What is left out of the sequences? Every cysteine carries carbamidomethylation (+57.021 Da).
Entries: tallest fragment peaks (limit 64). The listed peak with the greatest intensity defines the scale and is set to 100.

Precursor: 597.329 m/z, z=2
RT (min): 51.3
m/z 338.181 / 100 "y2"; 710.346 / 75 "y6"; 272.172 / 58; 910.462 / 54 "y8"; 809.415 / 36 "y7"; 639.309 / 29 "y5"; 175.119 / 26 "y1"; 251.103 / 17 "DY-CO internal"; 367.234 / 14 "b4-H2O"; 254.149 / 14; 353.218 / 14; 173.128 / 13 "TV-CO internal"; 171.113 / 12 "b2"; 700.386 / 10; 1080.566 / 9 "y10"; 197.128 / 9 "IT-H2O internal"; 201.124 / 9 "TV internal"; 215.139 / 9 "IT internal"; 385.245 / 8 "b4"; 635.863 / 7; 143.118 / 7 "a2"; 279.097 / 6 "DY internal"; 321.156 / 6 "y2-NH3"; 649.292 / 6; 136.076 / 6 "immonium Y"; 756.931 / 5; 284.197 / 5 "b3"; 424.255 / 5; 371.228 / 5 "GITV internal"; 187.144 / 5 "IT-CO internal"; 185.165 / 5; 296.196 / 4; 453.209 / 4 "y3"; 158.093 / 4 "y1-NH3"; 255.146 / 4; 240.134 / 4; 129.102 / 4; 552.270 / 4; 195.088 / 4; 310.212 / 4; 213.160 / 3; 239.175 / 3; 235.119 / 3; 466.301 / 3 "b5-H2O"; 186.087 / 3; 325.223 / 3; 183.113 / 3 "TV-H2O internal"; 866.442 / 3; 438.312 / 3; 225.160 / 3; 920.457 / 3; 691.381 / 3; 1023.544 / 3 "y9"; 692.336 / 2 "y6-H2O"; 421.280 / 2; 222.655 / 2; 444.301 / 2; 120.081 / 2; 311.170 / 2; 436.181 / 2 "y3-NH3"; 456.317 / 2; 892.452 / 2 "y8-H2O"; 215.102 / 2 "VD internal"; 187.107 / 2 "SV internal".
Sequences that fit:
* LGITVASVDYR, probability 99%
Modified residues: none
Theoretical neutral mass: 1192.6452 Da
Share of listed intensity explained: 71%

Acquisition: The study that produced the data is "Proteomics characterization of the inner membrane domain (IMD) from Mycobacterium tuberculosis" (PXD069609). Origin (species): Mycobacterium tuberculosis TBR27. The sample: material: inner membrane domain fraction; medium: Middlebrook 7H9 with OADC. Digestion was done with trypsin. MS instrument: Q Exactive.